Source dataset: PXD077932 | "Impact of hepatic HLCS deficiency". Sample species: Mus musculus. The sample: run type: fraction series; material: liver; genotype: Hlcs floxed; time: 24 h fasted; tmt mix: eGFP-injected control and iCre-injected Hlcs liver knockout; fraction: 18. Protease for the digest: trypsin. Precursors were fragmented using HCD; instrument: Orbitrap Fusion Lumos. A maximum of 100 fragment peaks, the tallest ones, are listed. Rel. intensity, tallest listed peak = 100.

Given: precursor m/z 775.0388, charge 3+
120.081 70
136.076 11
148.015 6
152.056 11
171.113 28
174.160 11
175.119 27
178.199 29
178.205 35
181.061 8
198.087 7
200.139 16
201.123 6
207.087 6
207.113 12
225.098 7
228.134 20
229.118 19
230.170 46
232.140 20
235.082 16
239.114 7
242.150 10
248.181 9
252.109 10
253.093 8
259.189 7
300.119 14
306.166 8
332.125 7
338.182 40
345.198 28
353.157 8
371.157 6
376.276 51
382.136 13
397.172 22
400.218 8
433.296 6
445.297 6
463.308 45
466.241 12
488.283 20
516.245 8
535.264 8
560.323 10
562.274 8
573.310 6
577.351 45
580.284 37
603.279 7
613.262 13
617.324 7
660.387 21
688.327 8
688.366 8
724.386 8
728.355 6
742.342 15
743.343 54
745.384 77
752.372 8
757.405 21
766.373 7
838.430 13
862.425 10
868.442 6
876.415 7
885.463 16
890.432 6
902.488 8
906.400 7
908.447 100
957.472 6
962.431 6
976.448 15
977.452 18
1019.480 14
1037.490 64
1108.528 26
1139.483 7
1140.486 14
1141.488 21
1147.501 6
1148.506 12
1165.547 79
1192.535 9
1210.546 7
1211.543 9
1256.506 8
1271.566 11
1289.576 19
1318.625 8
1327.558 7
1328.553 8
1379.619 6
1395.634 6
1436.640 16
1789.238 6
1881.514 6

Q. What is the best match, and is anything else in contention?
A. NLTHNPPSDFSFQNM(ox)NSK(tmt) (99%)

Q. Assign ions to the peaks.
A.
m/z 120.081: immonium F
m/z 743.343: b13(2+)
m/z 376.276: y1
m/z 230.170: whole tag
m/z 577.351: y3
m/z 463.308: y2
m/z 580.284: b5
m/z 397.172: int. PPSD
m/z 660.387: y4-CH4SO
m/z 228.134: b2
m/z 977.452: b9 13C
m/z 200.139: a2
m/z 976.448: b9
m/z 300.119: int. PSD
m/z 838.430: y5
m/z 466.241: b4
m/z 560.323: y3-NH3
m/z 1211.543: b11 13C
m/z 1192.535: b11-H2O
m/z 353.157: int. THN
m/z 562.274: b5-H2O
m/z 902.488: y6-CH4SO
m/z 724.386: y4
m/z 1210.546: b11
m/z 445.297: y2-H2O